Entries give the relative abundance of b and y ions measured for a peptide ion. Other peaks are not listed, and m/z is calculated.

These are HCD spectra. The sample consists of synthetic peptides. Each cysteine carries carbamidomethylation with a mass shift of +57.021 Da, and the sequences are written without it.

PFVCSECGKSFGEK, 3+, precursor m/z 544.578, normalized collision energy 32
```
147.113=46 = y1
245.128=72 = b2
276.155=6 = y2
333.177=13 = y3
344.197=14 = b3
456.716=16 = y8^2
480.245=15 = y4
504.228=12 = b4
564.753=19 = y10^2
567.277=36 = y5
644.768=100 = y11^2
694.303=75 = y12^2
720.302=6 = b6
752.394=24 = y7
767.837=46 = y13^2
912.424=28 = y8
1041.467=14 = y9
1128.499=39 = y10
1288.530=23 = y11
```

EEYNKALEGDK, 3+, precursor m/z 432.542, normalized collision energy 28
```
147.113=25 = y1
259.092=8 = b2
262.140=7 = y2
281.148=8 = y5^2
319.161=51 = y3
380.714=24 = y7^2
437.735=68 = y8^2
448.204=90 = y4
519.267=100 = y9^2
561.288=48 = y5
583.788=10 = y10^2
632.325=36 = y6
760.420=14 = y7
```

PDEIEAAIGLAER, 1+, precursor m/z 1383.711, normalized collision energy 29
```
175.119=17 = y1
342.130=5 = b3
375.199=3 = y3
455.214=6 = b4
545.304=5 = y5
584.256=9 = b5
655.293=9 = b6
658.388=4 = y6
726.330=20 = b7
729.425=4 = y7
800.462=47 = y8
839.415=10 = b8
896.436=7 = b9
1009.520=8 = b10
1042.589=24 = y10
1080.557=5 = b11
1171.632=100 = y11
1209.600=11 = b12
```

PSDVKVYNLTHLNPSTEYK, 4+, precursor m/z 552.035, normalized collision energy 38
```
147.113=75 = y1
185.092=27 = b2
264.145=5 = b5^2
300.119=68 = b3
310.176=83 = y2
313.679=6 = b6^2
362.679=18 = y6^2
399.187=33 = b4
439.219=15 = y3
452.232=6 = b8^2
494.596=13 = b13^3
527.282=18 = b5
540.266=25 = y4
544.772=20 = y9^2
595.296=10 = y10^2
602.984=7 = y15^3
626.351=12 = b6
627.298=28 = y5
627.828=16 = b11^2
651.838=8 = y11^2
684.370=10 = b12^2
724.351=100 = y6
741.391=22 = b13^2
790.391=17 = y13^2
838.394=43 = y7
839.925=9 = y14^2
951.478=19 = y8
1088.537=14 = y9
1117.589=15 = b10
1189.585=9 = y10
```

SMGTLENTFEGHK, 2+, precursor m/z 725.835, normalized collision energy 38
```
147.113=100 = y1
219.080=64 = b2
276.101=30 = b3
284.172=28 = y2
341.193=50 = y3
377.149=17 = b4
470.236=26 = y4
490.233=50 = b5
617.304=35 = y5
718.352=19 = y6
832.395=41 = y7
961.437=84 = y8
1074.521=26 = y9
1232.591=18 = y11
```

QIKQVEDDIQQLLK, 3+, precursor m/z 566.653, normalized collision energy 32
```
147.113=42 = y1
242.150=15 = b2
260.197=28 = y2
315.203=2 = y5^2
370.245=2 = b3
371.745=10 = y6^2
373.281=22 = y3
478.738=6 = b8^2
498.303=12 = b4
501.340=37 = y4
535.280=1 = b9^2
597.372=13 = b5
599.309=6 = b10^2
629.398=100 = y5
663.338=4 = b11^2
719.880=1 = b12^2
726.414=6 = b6
728.904=12 = y12^2
742.482=37 = y6
785.446=2 = y13^2
857.509=37 = y7
956.468=26 = b8
972.536=72 = y8
1069.552=4 = b9
1101.579=15 = y9
1200.647=6 = y10
```

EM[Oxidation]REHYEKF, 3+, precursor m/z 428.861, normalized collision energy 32
```
166.086=100 = y1
293.647=4 = y4^2
294.181=39 = y2
350.148=24 = b5^2
362.177=9 = y5^2
423.224=9 = y3
431.679=16 = b6^2
496.201=26 = b7^2
560.248=29 = b8^2
562.229=8 = b4
586.287=26 = y4
699.288=32 = b5
723.346=5 = y5
862.351=10 = b6
991.394=9 = b7
```

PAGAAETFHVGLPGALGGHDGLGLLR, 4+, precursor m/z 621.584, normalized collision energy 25
```
169.097=48 = b2
175.119=5 = y1
226.119=11 = b3
288.203=1 = y2
297.156=13 = b4
368.193=5 = b5
401.287=1 = y3
440.754=11 = y8^2
441.709=63 = b9^2
444.918=11 = y14^3
458.309=5 = y4
469.264=4 = y9^2
491.243=40 = b10^2
497.235=5 = b6
497.775=10 = y10^2
519.754=14 = b11^2
554.317=7 = y11^2
571.393=1 = y5
576.296=26 = b12^2
580.329=21 = y18^3
589.836=1 = y12^2
598.283=2 = b7
618.346=10 = y13^2
619.308=12 = b20^3
628.414=9 = y6
629.351=2 = y19^3
638.315=3 = b21^3
653.333=3 = b14^2
663.034=7 = y20^3
666.873=61 = y14^2
676.010=2 = b22^3
688.852=7 = b15^2
695.017=1 = b23^3
706.048=6 = y21^3
723.415=4 = y15^2
729.727=17 = y22^3
743.441=8 = y7
745.352=4 = b8
751.926=43 = y16^2
753.406=10 = y23^3
772.413=100 = y24^3
773.904=1 = b17^2
796.092=59 = y25^3
801.460=17 = y17^2
869.989=4 = y18^2
880.500=1 = y8
882.410=2 = b9
937.521=1 = y9
943.523=1 = y19^2
994.543=6 = y10
1107.627=1 = y11
1151.584=2 = b12
```